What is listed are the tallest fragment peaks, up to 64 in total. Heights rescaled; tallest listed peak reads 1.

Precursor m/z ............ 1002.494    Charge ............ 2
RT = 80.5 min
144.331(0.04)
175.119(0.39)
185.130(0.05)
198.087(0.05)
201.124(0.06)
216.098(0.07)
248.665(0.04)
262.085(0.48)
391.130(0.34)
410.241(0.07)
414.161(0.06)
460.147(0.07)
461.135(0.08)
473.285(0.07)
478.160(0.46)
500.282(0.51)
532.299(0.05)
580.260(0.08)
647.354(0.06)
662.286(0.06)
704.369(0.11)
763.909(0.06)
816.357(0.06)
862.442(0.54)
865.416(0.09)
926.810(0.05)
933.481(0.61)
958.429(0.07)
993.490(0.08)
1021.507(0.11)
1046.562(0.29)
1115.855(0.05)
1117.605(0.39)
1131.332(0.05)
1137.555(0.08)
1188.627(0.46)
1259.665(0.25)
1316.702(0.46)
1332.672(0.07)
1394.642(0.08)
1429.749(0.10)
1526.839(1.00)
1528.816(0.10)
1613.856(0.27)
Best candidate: M(ox)NESPLGAAALAGTGFPIDR
Conf.: very high, 99%
Modifications: oxidation on M1
Elemental formula: C86H138N24O29S
Theoretical neutral mass: 2002.9782 Da
Source protein: Argininosuccinate lyase (argH, A1B3M0)
Protein's organism: Paracoccus denitrificans
Measured neutral mass: 2002.973 Da
Annotated peaks:
- 1526.839: y16
- 933.481: y9
- 862.442: y8
- 500.282: y4
- 262.085: b2
- 1188.627: y12
- 478.160: b4
- 1316.702: y14
- 1117.605: y11
- 175.119: y1
- 391.130: b3
- 1046.562: y10
- 1613.856: y17
- 1259.665: y13
- 704.369: y6
- 461.135: b4-NH3
- 993.490: parent-H2O 2+
- 958.429: b10
- 216.098: internal GTG
- 410.241: internal PLGAA
- 460.147: b4-H2O
- 763.909: y16 2+
- 647.354: y5
- 414.161: b4-CH4SO
- 816.357: b8
- 198.087: b2-CH4SO
- 185.130: internal AL

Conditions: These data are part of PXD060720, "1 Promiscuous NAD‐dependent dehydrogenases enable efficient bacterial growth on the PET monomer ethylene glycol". Sampled organism(s): Paracoccus denitrificans SD1. The sample: material: cells. The protein sample was treated with trypsin for digestion. Which instrument and fragmentation? Orbitrap Exploris 480 and HCD.